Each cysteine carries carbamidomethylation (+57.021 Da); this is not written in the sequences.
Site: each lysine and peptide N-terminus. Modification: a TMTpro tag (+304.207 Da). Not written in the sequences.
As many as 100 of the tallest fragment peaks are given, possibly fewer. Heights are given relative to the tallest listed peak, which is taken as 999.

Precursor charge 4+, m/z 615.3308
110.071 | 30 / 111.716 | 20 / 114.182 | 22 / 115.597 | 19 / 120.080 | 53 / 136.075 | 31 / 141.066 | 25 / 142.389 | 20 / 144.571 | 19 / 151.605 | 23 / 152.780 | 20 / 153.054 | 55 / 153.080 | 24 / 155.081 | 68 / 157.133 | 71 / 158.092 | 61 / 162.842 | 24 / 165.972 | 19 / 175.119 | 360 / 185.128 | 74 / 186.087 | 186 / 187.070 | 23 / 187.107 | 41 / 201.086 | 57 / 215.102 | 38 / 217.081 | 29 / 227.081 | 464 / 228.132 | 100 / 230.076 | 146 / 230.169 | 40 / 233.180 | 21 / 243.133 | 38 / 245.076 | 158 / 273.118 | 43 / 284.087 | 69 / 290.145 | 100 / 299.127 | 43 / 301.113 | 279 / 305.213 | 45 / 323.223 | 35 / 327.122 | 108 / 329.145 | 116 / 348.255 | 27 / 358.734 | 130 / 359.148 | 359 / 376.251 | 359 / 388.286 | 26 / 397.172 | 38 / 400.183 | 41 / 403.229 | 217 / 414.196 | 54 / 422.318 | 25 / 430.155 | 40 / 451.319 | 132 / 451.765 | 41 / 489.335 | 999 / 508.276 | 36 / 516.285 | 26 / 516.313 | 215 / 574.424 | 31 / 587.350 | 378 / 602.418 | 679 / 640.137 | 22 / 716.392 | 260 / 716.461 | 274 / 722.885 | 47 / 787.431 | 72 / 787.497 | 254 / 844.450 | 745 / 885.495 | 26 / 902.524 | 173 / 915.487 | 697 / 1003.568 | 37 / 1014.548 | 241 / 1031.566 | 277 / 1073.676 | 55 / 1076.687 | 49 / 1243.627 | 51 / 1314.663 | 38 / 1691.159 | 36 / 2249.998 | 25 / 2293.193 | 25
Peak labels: [(157.133, "internal LA-28"), (158.092, "y1-17"), (175.119, "y1"), (185.128, "internal LA"), (186.087, "internal NA"), (187.070, "internal AD"), (187.107, "internal DV-28"), (201.086, "internal AE"), (215.102, "internal DV"), (217.081, "internal DE-28"), (228.132, "internal IN"), (230.076, "internal ND"), (243.133, "internal EL"), (245.076, "internal DE"), (273.118, "y2-17"), (290.145, "y2"), (301.113, "internal NAD"), (305.213, "cleaved tag"), (329.145, "internal NDV"), (348.255, "a1"), (376.251, "b1"), (400.183, "internal ANDV"), (403.229, "y3"), (414.196, "internal INAD"), (430.155, "internal NADE"), (489.335, "b2"), (516.313, "y4"), (574.424, "a3"), (587.350, "y5"), (602.418, "b3"), (716.392, "y6"), (716.461, "b4"), (787.431, "y7"), (787.497, "b5"), (844.450, "y8"), (885.495, "b6-17"), (902.524, "b6"), (915.487, "y9"), (1003.568, "a7"), (1014.548, "y10"), (1031.566, "b7"), (1243.627, "y12"), (1314.663, "y13")]
Candidate: ALINADELANDVAGAEALLDR (very high, 99%)
Calculated monoisotopic mass: 2457.3036 Da | Intensity explained: 78% | Neutral mass: 2457.294 Da

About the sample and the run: This one is from Rattus norvegicus. Sample conditions: material: primary neurons. The digest was prepared with trypsin. MS used: Orbitrap Exploris 480. Fragment peaks have been charge-reduced to 1+ wherever their charge could be determined.